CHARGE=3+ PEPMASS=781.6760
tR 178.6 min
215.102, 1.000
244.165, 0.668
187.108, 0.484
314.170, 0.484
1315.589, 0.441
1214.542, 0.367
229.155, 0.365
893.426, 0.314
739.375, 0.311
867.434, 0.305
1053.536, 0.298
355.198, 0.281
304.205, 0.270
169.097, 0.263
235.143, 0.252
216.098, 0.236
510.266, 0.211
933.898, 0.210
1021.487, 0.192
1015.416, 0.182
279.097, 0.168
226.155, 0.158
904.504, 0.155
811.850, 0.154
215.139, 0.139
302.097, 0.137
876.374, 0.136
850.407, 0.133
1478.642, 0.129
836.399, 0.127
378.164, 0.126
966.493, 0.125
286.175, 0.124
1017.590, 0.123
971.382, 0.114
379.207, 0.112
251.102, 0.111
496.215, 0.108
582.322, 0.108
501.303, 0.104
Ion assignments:
244.165: y2
187.108: y3++
510.266: y4
739.375: y6
867.434: y7
966.493: y8
1053.536: y9
1214.542: y10
1315.589: y11
1478.642: y12
811.850: y14++
876.374: y15++
933.898: y16++
1015.416: y17++
215.102: b2
314.170: b3
226.155: y2-H2O
355.198: y3-H2O
850.407: y7-NH3
286.175: a3
251.102: int SY
279.097: int YD
302.097: int DEG
378.164: int DVY
496.215: int TQHE
Likeliest peptide: VDVYDEGSYTC[Carboxymethyl]SVQTQHEPK, 0.99
Modifications: carboxymethylation on C11; Formula: C99H147N25O39S; Theoretical neutral mass: 2342.0009 Da; Measured neutral mass: 2342.006 Da

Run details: The study's record names Callithrix jacchus and Mus musculus. Postsynaptic density purified by differential and sucrose gradient centrifugation; reduction, carboxymethylation, desalting, trypsin digestion; nano-LC C18 250 min gradient on Q Exactive HF-X, positive mode, top-10 data-dependent acquisition, label-free quantification. Experimental condition: health: normal; time: adult; extract: postsynaptic density fraction. Digestion of the proteins employed trypsin. Instrument: Q Exactive HF-X; fragmentation: HCD.